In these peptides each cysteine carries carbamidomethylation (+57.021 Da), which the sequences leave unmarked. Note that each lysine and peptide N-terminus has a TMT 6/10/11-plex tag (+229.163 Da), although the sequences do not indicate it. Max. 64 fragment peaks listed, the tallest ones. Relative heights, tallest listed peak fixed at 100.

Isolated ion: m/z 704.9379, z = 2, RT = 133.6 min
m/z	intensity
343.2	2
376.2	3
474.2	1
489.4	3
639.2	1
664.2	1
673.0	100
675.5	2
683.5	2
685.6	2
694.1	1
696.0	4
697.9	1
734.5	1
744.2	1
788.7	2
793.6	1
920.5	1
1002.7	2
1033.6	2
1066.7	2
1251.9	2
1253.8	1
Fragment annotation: y1+ +K 376.2, y2+ +L 489.4, y4+ +SV 675.5, y7+ +MM[Oxidation]L 1066.7, b1+ +I 343.2, b4+ +MM[Oxidation]L 734.5, b7+ +SVL 1033.6, parent-H2O++ 696.0
Proposed peptides:
- IMM[Oxidation]LSVLK	80%
- IM[Oxidation]MLSVLK	10%
These differ only in where the modification sits.
Protein: UDP-glucose:glycoprotein glucosyltransferase 1 (UGGT1, Q9NYU2); Protein positions: 1273-1280; Protein's organism: Homo sapiens

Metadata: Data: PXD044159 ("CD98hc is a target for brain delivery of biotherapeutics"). The sample was sourced from Homo sapiens. Cleavage enzyme: trypsin. The measurements used Orbitrap Fusion as the mass spectrometer and CID for fragmentation. Low-resolution MS/MS; allow 0.5 m/z on fragment masses.